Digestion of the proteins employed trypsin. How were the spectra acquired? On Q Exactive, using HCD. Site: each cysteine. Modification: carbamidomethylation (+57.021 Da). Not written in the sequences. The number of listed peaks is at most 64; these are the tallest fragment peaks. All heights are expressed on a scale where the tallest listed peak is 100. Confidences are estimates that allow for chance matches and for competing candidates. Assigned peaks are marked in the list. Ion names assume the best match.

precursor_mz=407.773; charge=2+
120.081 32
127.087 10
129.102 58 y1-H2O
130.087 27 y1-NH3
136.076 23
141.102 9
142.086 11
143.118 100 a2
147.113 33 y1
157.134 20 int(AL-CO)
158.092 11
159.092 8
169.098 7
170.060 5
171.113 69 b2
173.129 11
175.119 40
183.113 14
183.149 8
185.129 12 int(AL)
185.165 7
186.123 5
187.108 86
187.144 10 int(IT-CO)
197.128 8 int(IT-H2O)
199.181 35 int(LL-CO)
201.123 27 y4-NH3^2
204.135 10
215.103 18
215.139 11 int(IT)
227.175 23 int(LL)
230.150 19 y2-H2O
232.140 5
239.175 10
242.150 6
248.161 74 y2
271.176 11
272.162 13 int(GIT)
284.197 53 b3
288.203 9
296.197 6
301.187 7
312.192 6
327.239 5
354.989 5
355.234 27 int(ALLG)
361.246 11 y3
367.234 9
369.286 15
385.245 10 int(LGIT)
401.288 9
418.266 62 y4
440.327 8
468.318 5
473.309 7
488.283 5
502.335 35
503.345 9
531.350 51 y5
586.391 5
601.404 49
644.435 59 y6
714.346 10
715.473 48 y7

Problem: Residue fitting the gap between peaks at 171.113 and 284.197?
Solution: That is a gap of 113.084, so it matches leucine or isoleucine (L/I) (residue mass 113.084).

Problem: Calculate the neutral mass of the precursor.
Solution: 813.531 Da, the result of (m/z minus 1.00728) times 2.

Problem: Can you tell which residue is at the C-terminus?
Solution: Lysine, symbol K.

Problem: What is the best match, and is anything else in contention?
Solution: VALLGITK, near certain, 99%

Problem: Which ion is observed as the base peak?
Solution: m/z 143.118 is identified as a2, representing the first 2 residues (VA), charge 1+, minus CO.

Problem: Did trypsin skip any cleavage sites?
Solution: No site was missed.

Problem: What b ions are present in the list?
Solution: b2 and b3.